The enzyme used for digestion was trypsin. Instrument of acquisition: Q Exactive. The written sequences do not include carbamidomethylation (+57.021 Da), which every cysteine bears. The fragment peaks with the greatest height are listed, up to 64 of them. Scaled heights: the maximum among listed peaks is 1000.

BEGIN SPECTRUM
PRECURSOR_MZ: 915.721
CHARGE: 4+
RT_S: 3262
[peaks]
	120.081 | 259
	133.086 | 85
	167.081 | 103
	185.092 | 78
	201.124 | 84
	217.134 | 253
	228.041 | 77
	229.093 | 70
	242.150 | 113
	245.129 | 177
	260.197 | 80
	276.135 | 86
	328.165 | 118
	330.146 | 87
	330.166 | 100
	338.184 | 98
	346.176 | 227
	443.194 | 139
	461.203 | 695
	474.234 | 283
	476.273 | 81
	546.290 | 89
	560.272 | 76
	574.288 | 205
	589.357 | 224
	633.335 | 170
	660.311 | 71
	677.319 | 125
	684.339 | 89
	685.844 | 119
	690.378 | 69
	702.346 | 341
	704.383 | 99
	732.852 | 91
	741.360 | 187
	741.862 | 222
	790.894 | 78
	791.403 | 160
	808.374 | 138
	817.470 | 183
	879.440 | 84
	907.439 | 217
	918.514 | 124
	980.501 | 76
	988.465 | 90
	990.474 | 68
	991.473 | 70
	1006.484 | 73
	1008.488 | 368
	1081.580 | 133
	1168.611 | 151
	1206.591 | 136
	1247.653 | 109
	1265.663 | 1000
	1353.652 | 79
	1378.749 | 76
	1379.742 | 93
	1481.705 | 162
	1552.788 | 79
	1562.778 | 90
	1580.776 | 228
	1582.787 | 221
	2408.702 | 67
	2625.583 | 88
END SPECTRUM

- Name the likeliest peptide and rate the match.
  NNQNSIHVTPTFQVPFTDLQIPSYTLDLSEIK - 99%

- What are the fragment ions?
  120.081	immonium F
167.081	int(PS-H2O)
185.092	int(PS)
201.124	int(SI)
217.134	int(PF-CO)
229.093	b2
242.150	int(LQ)
245.129	int(PF)
260.197	y2
276.135	int(FQ)
328.165	int(PTF-H2O)
330.166	int(TDL)
338.184	int(SIH)
346.176	int(PTF)
461.203	int(PFTD)
474.234	int(PTFQ)
476.273	y4
574.288	int(PFTDL)
589.357	y5
633.335	y11^2+
677.319	int(PSYTLD)
702.346	int(PFTDLQ)
704.383	y6
732.852	b13-NH3^2+
741.360	b13^2+
741.862	b13^2+ isotope
790.894	b14^2+
808.374	b7
817.470	y7
879.440	a8
907.439	b8
918.514	y8
990.474	b9-H2O
991.473	b9-H2O isotope
1008.488	b9
1081.580	y9
1168.611	y10
1206.591	b11
1247.653	y11-H2O
1265.663	y11
1353.652	b12
1378.749	y12
1379.742	y12 isotope
1481.705	b13
1552.788	a14
1562.778	b14-H2O
1580.776	b14

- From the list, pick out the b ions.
  b2, b7, b8, b9, b11, b12, b13 and b14.

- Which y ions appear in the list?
  y2, y4, y5, y6, y7, y8, y9, y10, y11 and y12.